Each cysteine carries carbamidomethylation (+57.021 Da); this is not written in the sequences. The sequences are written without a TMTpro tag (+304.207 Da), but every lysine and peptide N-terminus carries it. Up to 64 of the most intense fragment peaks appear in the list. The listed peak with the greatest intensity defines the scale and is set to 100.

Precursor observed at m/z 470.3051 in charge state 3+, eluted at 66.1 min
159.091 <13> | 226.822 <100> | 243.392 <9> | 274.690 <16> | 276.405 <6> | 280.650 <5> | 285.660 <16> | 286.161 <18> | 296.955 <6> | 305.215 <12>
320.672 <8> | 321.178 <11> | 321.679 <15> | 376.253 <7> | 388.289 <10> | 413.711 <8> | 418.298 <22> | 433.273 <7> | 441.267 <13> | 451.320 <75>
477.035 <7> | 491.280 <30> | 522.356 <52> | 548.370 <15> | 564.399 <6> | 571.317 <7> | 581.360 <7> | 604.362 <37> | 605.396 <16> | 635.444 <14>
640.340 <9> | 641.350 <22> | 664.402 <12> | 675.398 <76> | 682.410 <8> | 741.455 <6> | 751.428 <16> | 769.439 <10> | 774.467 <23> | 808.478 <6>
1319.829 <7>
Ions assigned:
ion	m/z
y1 +K	451.320
y2 +A	522.356
y3 +I	635.444
b1 +A	376.253
b2 +D	491.280
b3 +I	604.362
b4 +A	675.398
b5 +V	774.467
intact tag	305.215
Sequence: ADIAVIAK
Chance of being right: 99%
Modified residues: only the fixed ones | Precursor mass error: -0.8 ppm | Share of listed intensity explained: 43% | Organism: Bdellovibrio bacteriovorus | Stretches of unproven order: none

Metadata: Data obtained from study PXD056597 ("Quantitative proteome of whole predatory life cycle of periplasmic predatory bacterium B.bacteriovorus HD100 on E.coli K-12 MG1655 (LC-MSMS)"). The sample was sourced from Bdellovibrio bacteriovorus HD100. The sample: strain: HD100 and K-12 MG1655; material: cell pellet; genotype: wild type; medium: Ca/HEPES buffer. The peptides come from proteins digested with trypsin. The instrument in this experiment was Orbitrap Fusion Lumos.